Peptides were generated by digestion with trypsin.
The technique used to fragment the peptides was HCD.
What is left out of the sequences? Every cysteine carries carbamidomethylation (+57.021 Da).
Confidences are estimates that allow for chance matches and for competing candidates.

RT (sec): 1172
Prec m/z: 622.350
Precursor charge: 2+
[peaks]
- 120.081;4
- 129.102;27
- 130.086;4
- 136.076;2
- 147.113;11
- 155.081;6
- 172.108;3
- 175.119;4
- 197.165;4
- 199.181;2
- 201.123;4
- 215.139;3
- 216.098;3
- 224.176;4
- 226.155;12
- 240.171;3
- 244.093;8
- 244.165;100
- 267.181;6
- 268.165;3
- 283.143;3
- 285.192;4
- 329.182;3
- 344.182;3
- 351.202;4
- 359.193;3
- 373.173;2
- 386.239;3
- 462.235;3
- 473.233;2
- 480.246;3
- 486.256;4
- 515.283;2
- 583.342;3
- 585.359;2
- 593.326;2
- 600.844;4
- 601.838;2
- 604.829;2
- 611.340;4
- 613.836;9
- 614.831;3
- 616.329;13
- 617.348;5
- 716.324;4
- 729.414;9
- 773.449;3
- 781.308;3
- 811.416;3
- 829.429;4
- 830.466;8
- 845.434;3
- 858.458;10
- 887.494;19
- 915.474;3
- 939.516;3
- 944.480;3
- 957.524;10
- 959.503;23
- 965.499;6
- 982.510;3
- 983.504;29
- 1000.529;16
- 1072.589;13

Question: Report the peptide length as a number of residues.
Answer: Residues: 11.

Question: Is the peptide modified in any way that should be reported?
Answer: Yes, specifically carbamylation on the N-terminus.

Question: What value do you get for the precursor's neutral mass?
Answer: 1242.685 Da, i.e. (m/z − 1.00728) × 2.

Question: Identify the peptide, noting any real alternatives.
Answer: (carb)-KLTELGTVDPK - 99%

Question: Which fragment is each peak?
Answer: 129.102 -> y1-H2O | 130.086 -> y1-NH3 | 147.113 -> y1 | 172.108 -> b1 | 201.123 -> int TV | 215.139 -> int LT | 226.155 -> y2-H2O | 244.165 -> y2 | 267.181 -> b2-H2O | 268.165 -> b2-NH3 | 285.192 -> b2 | 344.182 -> int LTE | 359.193 -> y3 | 373.173 -> int GTVD | 386.239 -> b3 | 515.283 -> b4 | 611.340 -> b5-NH3 | 613.836 -> p-NH3^2 | 616.329 -> y6 | 729.414 -> y7 | 858.458 -> y8 | 959.503 -> y9 | 983.504 -> b9-NH3 | 1000.529 -> b9 | 1072.589 -> y10

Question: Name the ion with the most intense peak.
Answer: At m/z 244.165 the ion is y2, which denotes the last 2 residues (PK), charge 1+.